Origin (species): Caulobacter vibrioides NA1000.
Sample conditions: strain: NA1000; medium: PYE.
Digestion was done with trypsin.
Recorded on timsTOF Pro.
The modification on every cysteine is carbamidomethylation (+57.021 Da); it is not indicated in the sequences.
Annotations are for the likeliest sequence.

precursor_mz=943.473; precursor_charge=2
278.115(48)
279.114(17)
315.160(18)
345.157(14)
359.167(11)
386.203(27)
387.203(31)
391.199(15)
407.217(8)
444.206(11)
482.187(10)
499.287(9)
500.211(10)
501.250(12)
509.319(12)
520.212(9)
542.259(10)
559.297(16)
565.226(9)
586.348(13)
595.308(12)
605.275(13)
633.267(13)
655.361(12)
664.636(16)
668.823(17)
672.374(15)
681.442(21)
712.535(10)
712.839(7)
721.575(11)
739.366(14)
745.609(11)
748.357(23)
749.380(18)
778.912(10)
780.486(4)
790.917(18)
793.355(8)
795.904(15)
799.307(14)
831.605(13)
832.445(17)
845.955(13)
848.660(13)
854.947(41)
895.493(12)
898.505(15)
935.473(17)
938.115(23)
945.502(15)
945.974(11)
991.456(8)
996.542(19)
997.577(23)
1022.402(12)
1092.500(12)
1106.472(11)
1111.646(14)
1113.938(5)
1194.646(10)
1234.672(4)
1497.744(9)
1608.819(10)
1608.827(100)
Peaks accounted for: 278.12 [y2], 391.20 [y3], 793.36 [y7], 991.46 [y9], 1106.47 [y10], 509.32 [b5], 780.49 [b8], 895.49 [b9], 996.54 [b10], 1194.65 [b12], 1608.82 [b16], 739.37 [b15-H2O++], 795.90 [b16-H2O++]
Peptide candidates: {"RAPLAGLTDTPTDDALVC": 0.80}
Observed mass: 1884.931 Da